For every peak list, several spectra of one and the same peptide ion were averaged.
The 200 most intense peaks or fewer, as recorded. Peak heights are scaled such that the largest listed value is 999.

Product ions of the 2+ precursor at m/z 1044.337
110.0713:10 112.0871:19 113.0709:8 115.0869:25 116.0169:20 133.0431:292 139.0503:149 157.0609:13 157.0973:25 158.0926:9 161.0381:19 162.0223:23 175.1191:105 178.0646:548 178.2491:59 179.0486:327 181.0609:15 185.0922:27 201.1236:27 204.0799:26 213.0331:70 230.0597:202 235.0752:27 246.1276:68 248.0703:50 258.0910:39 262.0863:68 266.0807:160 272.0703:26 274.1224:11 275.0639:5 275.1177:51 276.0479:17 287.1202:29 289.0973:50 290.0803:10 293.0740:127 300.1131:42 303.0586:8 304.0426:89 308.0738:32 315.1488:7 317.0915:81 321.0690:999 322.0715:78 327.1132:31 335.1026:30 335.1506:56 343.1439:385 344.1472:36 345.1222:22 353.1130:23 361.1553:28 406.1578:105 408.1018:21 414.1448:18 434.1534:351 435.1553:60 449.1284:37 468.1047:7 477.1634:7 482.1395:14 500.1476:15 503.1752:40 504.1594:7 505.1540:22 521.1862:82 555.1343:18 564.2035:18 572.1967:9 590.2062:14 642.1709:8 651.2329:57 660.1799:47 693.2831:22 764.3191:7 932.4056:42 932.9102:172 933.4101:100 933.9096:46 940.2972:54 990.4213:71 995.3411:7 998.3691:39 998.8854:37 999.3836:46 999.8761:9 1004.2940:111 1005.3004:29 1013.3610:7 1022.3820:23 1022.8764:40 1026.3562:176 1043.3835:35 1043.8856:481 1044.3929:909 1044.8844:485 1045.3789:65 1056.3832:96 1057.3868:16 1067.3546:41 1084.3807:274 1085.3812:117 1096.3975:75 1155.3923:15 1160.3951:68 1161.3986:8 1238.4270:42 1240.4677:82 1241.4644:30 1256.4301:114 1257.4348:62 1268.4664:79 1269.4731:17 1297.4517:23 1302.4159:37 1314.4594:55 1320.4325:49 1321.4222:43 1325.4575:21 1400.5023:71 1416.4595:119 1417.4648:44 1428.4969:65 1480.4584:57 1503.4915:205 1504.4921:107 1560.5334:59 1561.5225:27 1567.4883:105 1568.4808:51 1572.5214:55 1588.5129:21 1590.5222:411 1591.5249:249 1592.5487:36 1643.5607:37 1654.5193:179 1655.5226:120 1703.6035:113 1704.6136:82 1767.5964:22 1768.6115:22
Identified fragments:
mz,ion
321.0690,b2
1590.5222,y13-CH4SO
343.1439,internal-C[Carbamidomethyl]IS-H2O
434.1534,b3
179.0486,y1
133.0431,a1
1084.3807,b8
1591.5249,y13-CH4SO 13C
1503.4915,y12-CH4SO
1654.5193,y13
266.0807,y2
293.0740,a2
1655.5226,y13 13C
1416.4595,y11-CH4SO
1085.3812,b8 13C
1256.4301,y10-CH4SO
1703.6035,y14-CH4SO
1004.2940,y8
1504.4921,y12-CH4SO 13C
406.1578,a3
1567.4883,y12
1056.3832,a8
1240.4677,a10
1704.6136,y14-CH4SO 13C
521.1862,b4
1268.4664,b10
322.0715,b2 13C
1096.3975,y9-CH4SO
1400.5023,a11
1160.3951,y9
246.1276,internal-C[Carbamidomethyl]I-CO
1428.4969,b11
1257.4348,y10-CH4SO 13C
435.1553,b3 13C
1480.4584,y11
940.2972,y8-CH4SO
1568.4808,y12 13C
248.0703,y2-H2O
1320.4325,y10
660.1799,y5
1417.4648,y11-CH4SO 13C
1321.4222,y10 13C
1067.3546,b8-NH3
503.1752,b4-H2O
1302.4159,y10-H2O
344.1472,internal-C[Carbamidomethyl]IS-H2O 13C
1592.5487,y13-CH4SO 13C2
308.0738,internal-C[Carbamidomethyl]M[Oxidation]
327.1132,internal-PSC[Carbamidomethyl]-H2O
335.1026,y3-H2O
1241.4644,a10 13C
1005.3004,y8 13C
361.1553,internal-C[Carbamidomethyl]IS
201.1236,internal-IS
185.0922,internal-PS
235.0752,internal-M[Oxidation]S
157.0973,internal-PS-CO
353.1130,y3
1767.5964,y14
505.1540,internal-PSC[Carbamidomethyl]C[Carbamidomethyl]
345.1222,internal-PSC[Carbamidomethyl]
1768.6115,y14 13C
408.1018,internal-SC[Carbamidomethyl]C[Carbamidomethyl]
112.0871,imm(R-NH3)
161.0381,y1-H2O
555.1343,internal-SC[Carbamidomethyl]C[Carbamidomethyl]M[Oxidation]
564.2035,internal-SC[Carbamidomethyl]C[Carbamidomethyl]R
1269.4731,b10 13C
1057.3868,a8 13C
500.1476,y4
482.1395,y4-H2O
590.2062,b5-H2O
274.1224,internal-C[Carbamidomethyl]I
1161.3986,y9 13C
303.0586,b2-H2O
642.1709,y5-H2O
468.1047,internal-C[Carbamidomethyl]C[Carbamidomethyl]M[Oxidation]
477.1634,internal-C[Carbamidomethyl]C[Carbamidomethyl]R
Candidates:
  C[Carbamidomethyl]C[Carbamidomethyl]ISSC[Carbamidomethyl]C[Carbamidomethyl]RPSC[Carbamidomethyl]C[Carbamidomethyl]M[Oxidation]SSC[Carbamidomethyl], very strong, 99%
Calculated mass: 2086.6586 Da
Share of listed intensity explained: 58%
Protein: Keratin-associated protein 4-7 (KRTAP4-7, Q9BYR0)
Protein's organism: Homo sapiens

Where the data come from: Sample: Homo sapiens. Ion dissociation was performed by HCD.